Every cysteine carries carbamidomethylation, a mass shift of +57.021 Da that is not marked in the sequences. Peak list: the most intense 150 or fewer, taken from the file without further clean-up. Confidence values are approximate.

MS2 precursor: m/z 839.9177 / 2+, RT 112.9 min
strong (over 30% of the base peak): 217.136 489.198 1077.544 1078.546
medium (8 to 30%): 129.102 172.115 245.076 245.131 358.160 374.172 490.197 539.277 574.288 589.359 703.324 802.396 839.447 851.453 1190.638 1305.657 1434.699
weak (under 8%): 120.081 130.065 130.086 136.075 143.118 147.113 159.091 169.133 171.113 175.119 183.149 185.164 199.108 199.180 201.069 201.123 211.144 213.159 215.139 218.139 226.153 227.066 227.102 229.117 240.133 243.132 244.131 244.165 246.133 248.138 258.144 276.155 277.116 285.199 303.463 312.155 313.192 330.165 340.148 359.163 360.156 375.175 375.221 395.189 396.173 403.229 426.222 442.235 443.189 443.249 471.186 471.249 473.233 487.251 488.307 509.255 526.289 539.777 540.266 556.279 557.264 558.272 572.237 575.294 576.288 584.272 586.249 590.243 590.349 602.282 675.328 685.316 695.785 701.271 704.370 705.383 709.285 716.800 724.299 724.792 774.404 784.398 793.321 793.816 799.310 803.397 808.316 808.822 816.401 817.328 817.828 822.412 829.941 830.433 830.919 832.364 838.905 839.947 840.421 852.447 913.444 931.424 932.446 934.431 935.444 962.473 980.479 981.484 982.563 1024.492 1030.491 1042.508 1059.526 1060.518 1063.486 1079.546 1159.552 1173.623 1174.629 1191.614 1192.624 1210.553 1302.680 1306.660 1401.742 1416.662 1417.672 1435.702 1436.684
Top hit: MLEDLPEFDTLVEK
Match probability: 0.99
PTMs: none; Molecular formula: C75H119N15O26S; Intensity explained: 70%; Bond coverage: 13 of 13; Protein: Metal-dependent carboxypeptidase (BATR1942_08895, A0ABN3ZD92); Location: 434-447; Organism: Bacillus atrophaeus; Measured neutral mass: 1677.821 Da
Annotated peaks: y1 = 147.113 | y2 = 276.155 | y3 = 375.221 | y4 = 488.307 | y5 = 589.359 | y6 = 704.370 | y7 = 851.453 | y7^2 = 426.222 | y8 = 980.479 | y9 = 1077.544 | y9^2 = 539.277 | y10 = 1190.638 | y11 = 1305.657 | y12 = 1434.699 | y13^2 = 774.404 | b2 = 245.131 | b3 = 374.172 | b4 = 489.198 | b5 = 602.282 | y1-18 = 129.102 | y1-17 = 130.086 | y2-18 = 258.144 | y8-18 = 962.473 | y9-18 = 1059.526 | y10-17 = 1173.623 | y12-18 = 1416.662 | b4-18 = 471.186 | b5-18 = 584.272 | a2 = 217.136 | a5 = 574.288 | precursor-18^2 = 830.919 | internal LP-28 = 183.149 | internal LV-28 = 185.164 | internal PE-28 = 199.108 | internal DL-28 = 201.123 | internal LP = 211.144 | internal LV = 213.159 | internal TL = 215.139 | internal ED-18 = 227.066 | internal PE = 227.102 | internal DL = 229.117 | internal LE = 243.132 | internal ED = 245.076 | internal EF = 277.116 | internal DTL-18 = 312.155 | internal DTL = 330.165 | internal LED-18 = 340.148 | internal LED = 358.160 | internal TLVE = 443.249 | internal LPEF = 487.251 | internal PEFDT = 590.243 | internal PEFDTL = 703.324 | imm. F = 120.081 | a2+i = 218.139 | b2+i = 246.133 | internal LED+i = 359.163 | b3+i = 375.175 | b4+i = 490.197 | y9^2+i = 539.777 | a5+i = 575.294 | y8+i = 981.484 | y9+i = 1078.546 | y9+2i = 1079.546 | y10-17+i = 1174.629 | y11+i = 1306.660 | y12-18+i = 1417.672 | y12+i = 1435.702

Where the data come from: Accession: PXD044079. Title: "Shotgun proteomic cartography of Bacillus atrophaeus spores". Sample origin: Bacillus atrophaeus ATCC 9372. Sample details: strain: ATCC 9372; material: spores; extract: SDS-PAGE single band, trypsin digest. Proteins were subjected to digestion with trypsin. The measurements were made on Q Exactive HF.